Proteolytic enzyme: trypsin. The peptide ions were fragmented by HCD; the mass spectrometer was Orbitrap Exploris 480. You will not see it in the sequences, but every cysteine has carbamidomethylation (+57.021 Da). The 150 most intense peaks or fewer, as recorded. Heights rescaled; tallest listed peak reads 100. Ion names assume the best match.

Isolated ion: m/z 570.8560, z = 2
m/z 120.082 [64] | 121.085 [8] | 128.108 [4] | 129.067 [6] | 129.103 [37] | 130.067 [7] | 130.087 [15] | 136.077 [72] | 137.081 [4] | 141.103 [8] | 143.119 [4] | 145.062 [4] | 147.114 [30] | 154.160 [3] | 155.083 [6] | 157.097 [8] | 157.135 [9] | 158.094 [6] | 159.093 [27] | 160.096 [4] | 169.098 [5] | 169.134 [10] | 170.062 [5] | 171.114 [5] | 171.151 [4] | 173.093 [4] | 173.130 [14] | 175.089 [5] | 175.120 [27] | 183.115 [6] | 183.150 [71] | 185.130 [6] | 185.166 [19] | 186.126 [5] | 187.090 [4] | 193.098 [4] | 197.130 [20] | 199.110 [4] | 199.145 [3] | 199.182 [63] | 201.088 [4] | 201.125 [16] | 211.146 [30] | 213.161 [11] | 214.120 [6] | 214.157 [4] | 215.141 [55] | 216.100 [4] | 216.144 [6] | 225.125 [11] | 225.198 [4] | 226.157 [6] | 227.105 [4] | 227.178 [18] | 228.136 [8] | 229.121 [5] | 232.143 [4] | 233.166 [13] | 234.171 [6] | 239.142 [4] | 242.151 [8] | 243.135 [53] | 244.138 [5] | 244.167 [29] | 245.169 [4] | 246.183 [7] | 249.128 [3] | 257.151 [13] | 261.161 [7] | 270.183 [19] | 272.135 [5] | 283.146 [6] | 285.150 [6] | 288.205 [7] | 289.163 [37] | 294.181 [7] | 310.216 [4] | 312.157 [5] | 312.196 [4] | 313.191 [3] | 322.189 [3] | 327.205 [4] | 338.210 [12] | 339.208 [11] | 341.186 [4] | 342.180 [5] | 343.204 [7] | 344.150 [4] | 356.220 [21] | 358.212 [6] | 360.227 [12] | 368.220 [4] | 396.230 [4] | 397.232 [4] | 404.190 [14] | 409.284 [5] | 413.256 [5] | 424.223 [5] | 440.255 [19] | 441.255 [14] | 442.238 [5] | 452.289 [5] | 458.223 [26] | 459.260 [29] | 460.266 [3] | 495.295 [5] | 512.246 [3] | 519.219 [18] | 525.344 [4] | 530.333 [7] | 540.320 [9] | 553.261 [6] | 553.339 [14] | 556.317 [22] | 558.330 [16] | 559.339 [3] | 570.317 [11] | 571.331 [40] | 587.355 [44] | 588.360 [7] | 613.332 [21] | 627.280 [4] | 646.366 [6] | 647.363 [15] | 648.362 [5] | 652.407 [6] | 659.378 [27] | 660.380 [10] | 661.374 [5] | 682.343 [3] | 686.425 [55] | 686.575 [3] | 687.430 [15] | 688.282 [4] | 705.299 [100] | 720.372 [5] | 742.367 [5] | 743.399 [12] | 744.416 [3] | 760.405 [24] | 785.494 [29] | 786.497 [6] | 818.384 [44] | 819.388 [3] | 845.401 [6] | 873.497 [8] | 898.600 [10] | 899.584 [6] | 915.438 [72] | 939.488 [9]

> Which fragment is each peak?
129.103 [y1-H2O+]; 130.087 [y1-NH3+]; 147.114 [y1+]; 214.120 [int VGG]; 215.141 [a2+]; 216.144 [a2+ isotope]; 225.125 [b2-H2O+]; 228.136 [int GGI]; 243.135 [b2+]; 244.138 [b2+ isotope]; 246.183 [y2+]; 294.181 [y6++]; 313.191 [int VVGG]; 327.205 [int INV]; 338.210 [b3-H2O+]; 342.180 [int GGIN]; 343.204 [y3-NH3+]; 356.220 [b3+]; 360.227 [y3+]; 530.333 [y5+]; 587.355 [y6+]; 588.360 [y6+ isotope]; 686.425 [y7+]; 687.430 [y7+ isotope]; 785.494 [y8+]; 786.497 [y8+ isotope]

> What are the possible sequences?
* ELLVVGGINVK (99%)
Probable second peptide in the scan: TPIQIVGDDLTVTNPK/3 at m/z 570.98, with 199.110 [b2+]; 244.167 [y2+]; 312.196 [b3+]; 358.212 [y3+]; 440.255 [b4+]; 459.260 [y4+]; 553.339 [b5+]; 558.330 [y5+]; 652.407 [b6+]; 659.378 [y6+]; 939.488 [b9+]